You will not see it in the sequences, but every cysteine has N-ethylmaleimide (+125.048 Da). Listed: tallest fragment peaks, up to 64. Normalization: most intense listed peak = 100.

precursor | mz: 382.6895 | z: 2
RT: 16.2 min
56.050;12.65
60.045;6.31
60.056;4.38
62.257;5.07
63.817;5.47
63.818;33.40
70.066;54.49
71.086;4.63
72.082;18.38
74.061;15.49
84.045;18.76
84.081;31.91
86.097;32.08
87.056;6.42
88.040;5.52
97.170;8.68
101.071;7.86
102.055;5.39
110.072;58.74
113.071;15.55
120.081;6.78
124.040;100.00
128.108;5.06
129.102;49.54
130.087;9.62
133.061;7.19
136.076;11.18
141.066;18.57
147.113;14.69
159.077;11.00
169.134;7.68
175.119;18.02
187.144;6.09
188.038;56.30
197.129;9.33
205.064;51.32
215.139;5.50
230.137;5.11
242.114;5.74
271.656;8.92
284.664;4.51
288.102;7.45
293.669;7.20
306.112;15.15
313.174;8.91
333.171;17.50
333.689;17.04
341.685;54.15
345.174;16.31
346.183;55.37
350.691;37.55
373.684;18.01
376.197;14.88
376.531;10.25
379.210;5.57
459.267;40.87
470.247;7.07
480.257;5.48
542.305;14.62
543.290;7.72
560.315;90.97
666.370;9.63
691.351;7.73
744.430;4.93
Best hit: GM[+15.9949]TLGRN
Estimated probability: 95%
Molecular formula: C29H53N11O11S | Monoisotopic mass: 763.3647 Da | Error: -0.3 ppm | Share of listed intensity explained: 37% | Bond coverage: 4 of 6 | Taxon: Drosophila melanogaster | Order not shown by the fragments: G1-M2, G5-R6
Assigned peaks:
y5	560.32
y3	346.18
b2	205.06
y4	459.27
p-CH4SO 2+	350.69
imm. L/I	86.10
b2-CH4SO	141.07
p-H2O 2+	373.68
y6-H2O 2+	345.17
imm. T	74.06
b3	306.11
y5-H2O	542.31
y5-H2O 2+	271.66
y5-NH3	543.29
b3-H2O	288.10
y1	133.06
imm. N	87.06
b3-CH4SO	242.11
y4 2+	230.14

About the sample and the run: Sample species: Drosophila melanogaster. The sample: strain: S2R+; material: cells; genotype: control knockdown (lacZ dsRNA). The digest was prepared with trypsin. The instrument was Q Exactive Plus, and the fragmentation method was HCD.